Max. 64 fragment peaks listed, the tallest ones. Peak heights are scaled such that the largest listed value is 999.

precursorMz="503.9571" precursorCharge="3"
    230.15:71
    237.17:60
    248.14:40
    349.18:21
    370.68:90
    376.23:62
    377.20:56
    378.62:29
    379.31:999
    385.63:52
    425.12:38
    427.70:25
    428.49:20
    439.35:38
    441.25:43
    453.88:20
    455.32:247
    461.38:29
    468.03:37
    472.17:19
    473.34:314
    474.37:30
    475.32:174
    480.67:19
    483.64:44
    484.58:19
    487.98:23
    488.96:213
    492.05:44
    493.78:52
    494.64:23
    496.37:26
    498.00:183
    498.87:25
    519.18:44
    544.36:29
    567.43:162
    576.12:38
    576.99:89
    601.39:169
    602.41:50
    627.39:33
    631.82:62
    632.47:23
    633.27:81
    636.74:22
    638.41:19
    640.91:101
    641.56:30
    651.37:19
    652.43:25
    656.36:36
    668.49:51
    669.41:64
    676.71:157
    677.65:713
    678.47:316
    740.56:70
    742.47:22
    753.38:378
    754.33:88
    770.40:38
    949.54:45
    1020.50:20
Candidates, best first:
1) (+229.16)-FFGGDRGAPK(+229.16) (99%)
PTMs: a TMT 6/10/11-plex tag on the N-terminus and a TMT 6/10/11-plex tag on K10 | Share of listed intensity explained: 47% | Backbone bonds with an ion: 8 of 9 | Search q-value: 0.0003 | Protein: Myelin basic protein (MBP, P02686) | Order taken from the database: none
What each peak is: 379.31 y5²⁺, 753.38 b5, 473.34 y2, 455.32 b6²⁺ or y2-H2O, 498.00 parent-H2O³⁺, 601.39 y4, 567.43 y9²⁺, 754.33 b5 iso1, 376.23 y1, 237.17 y2²⁺, 493.78 y8²⁺, 602.41 y4 iso1, 474.37 y2 iso1, 544.36 y3, 496.37 a2, 349.18 a1, 638.41 b4

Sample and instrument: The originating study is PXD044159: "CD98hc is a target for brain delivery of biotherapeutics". The sample material stems from Homo sapiens. Proteins were subjected to digestion with trypsin. Fragmentation: CID; instrument: Orbitrap Fusion. Fragment masses are of low resolution, good to about 0.5 m/z.